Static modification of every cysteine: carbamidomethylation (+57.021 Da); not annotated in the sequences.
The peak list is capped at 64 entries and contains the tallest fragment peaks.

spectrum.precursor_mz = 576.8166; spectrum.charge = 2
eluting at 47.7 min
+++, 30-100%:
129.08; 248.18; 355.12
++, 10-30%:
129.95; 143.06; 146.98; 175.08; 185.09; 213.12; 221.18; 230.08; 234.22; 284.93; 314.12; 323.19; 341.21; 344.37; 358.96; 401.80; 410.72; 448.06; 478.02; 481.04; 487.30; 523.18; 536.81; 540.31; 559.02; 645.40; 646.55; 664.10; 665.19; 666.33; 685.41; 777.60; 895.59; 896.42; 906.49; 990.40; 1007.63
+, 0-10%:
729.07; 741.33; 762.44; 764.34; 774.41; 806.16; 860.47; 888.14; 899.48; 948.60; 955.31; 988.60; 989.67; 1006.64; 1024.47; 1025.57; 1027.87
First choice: KETGAASFLTK
Confidence: very high
Elemental formula: C51H85N13O17; Theoretical neutral mass: 1151.6186 Da; Explained intensity: 32%; Bond coverage: 7 of 10; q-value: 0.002; Organism: Danio rerio; Residues whose order the peaks leave open: G4-A5, A6-S7, F8-L9
Fragment matches:
- y1-H2O, 129.08
- y1, 146.98
- a2 or y2-H2O, 230.08
- y2, 248.18
- b3-H2O, 341.21
- b3, 358.96
- b5, 487.30
- b6-H2O, 540.31
- b7, 645.40
- b8-H2O, 774.41
- y9, 895.59
- y9 13C, 896.42
- b10-H2O, 988.60
- b10-NH3, 989.67
- y10, 1024.47

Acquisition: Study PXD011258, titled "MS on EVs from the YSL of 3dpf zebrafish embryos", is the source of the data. Sample: Danio rerio. Proteins were cut into peptides with trypsin. Spectra were acquired by HCD fragmentation; the instrument was LTQ Orbitrap. The fragment scans are low resolution (about ±0.5 m/z).